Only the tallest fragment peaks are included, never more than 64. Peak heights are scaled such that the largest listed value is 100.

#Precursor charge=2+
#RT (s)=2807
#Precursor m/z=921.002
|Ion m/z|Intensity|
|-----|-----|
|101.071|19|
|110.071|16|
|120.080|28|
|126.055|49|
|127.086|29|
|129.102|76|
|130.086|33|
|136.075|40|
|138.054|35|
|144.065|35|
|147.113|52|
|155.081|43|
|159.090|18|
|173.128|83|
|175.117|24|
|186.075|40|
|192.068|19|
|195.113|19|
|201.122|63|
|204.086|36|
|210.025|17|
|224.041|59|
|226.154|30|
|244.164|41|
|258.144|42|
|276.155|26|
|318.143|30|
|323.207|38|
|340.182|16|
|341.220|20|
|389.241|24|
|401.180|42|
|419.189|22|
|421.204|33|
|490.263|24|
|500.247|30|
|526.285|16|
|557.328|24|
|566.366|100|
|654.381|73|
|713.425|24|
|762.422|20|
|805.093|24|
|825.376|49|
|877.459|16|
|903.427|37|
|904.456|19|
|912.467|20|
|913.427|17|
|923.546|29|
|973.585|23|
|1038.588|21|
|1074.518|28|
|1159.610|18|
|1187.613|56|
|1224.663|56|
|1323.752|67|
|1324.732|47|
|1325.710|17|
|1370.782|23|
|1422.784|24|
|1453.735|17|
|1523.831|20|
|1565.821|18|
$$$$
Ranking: {"GPYTVVWDRLPPALEK": 0.99}
Elemental formula: C87H133N21O23
Bonds covered: 13 of 15
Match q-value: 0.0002
Order not fixed by the main ion series: G1-P2, P12-A13
Matched peaks:
ion	m/z
a2+	127.09
y1-H2O+	129.10
y1-NH3+	130.09
Imm-Y	136.08
y1+	147.11
b2+	155.08
Imm-W	159.09
y2-H2O+	258.14
y2+	276.16
b3+	318.14
y3+	389.24
b4-H2O+	401.18
b4+	419.19
b5-H2O+	500.25
y5+	557.33
y6+	654.38
y13++	762.42
parent-NH3++	912.47
y8+	923.55
y9+	1038.59
b9+	1074.52
b10+	1187.61
y10+	1224.66
y11+	1323.75
y12+	1422.78
y13+	1523.83
b14+	1565.82

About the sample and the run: Protein cleavage by trypsin. Instrument: Q Exactive HF.